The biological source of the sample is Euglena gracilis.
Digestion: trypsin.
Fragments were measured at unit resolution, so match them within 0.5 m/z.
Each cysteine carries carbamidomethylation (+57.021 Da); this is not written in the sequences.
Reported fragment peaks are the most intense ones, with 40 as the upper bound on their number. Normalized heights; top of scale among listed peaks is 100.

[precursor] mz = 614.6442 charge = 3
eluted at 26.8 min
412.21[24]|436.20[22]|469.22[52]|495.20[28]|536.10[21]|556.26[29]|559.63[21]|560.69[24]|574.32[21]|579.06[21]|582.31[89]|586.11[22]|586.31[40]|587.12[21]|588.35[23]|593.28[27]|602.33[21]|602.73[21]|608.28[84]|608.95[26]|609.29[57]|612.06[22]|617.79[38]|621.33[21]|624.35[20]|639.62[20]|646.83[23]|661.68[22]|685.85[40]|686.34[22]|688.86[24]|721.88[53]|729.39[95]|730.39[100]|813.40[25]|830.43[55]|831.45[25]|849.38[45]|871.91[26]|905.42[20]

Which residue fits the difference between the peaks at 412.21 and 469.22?
Gap of 57.01 observed, consistent with residue mass 57.02 for glycine (G).

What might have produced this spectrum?
VEEHLPSGYTFLGHQK
Chance of being right: 0.99
Alternative assignments: none in contention

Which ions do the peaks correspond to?
y3 (412.21), y4 (469.22), b4 (495.20), y5 (582.31), b5 (608.28), y11 2+ (617.79), y6 (729.39), y7-NH3 (813.40), y7 (830.43), y7 isotope (831.45), b8 (849.38), y15 2+ (871.91)

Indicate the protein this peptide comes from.
malate synthase (MS-ICL, Q8LPA6), residues 1119 to 1134.

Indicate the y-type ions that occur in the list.
y3, y4, y5, y6, y7, y11 and y15.

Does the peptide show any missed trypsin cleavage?
There are none.